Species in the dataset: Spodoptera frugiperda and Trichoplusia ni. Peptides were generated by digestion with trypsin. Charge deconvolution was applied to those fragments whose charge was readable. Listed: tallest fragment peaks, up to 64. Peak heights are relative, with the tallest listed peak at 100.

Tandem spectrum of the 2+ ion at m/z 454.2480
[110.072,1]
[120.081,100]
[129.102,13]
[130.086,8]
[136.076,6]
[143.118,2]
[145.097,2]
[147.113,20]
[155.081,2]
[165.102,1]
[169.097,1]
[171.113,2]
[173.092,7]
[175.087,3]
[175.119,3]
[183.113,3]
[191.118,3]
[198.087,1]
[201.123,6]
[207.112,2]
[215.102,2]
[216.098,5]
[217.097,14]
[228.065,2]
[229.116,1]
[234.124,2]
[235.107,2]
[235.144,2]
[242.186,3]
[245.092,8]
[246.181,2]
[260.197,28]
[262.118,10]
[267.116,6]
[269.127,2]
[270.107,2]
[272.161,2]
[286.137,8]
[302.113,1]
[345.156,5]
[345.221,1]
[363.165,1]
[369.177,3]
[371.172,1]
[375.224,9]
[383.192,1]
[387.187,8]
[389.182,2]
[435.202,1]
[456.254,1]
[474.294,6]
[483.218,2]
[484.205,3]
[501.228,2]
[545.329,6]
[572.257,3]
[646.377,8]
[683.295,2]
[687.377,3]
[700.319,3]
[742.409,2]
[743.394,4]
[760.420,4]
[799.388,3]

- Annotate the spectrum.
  [(120.081, "imm F"), (129.102, "y1-H2O"), (130.086, "y1-NH3"), (143.118, "int AV-CO"), (145.097, "int TA-CO"), (147.113, "y1"), (155.081, "int TA-H2O"), (171.113, "int AV"), (173.092, "int TA"), (198.087, "int NT-H2O"), (215.102, "int VD"), (216.098, "int NT"), (234.124, "a2"), (242.186, "y2-H2O"), (245.092, "b2-NH3"), (260.197, "y2"), (262.118, "b2"), (272.161, "int TAV"), (345.156, "b3-H2O"), (363.165, "b3"), (375.224, "y3"), (387.187, "int TAVD"), (474.294, "y4"), (545.329, "y5"), (646.377, "y6"), (742.409, "y7-H2O"), (743.394, "y7-NH3"), (760.420, "y7")]

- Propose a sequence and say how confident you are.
  FNTAVDIK - 99%

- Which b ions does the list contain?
  b2 and b3.

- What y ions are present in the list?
  y1, y2, y3, y4, y5, y6 and y7.

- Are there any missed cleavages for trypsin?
  No missed cleavages.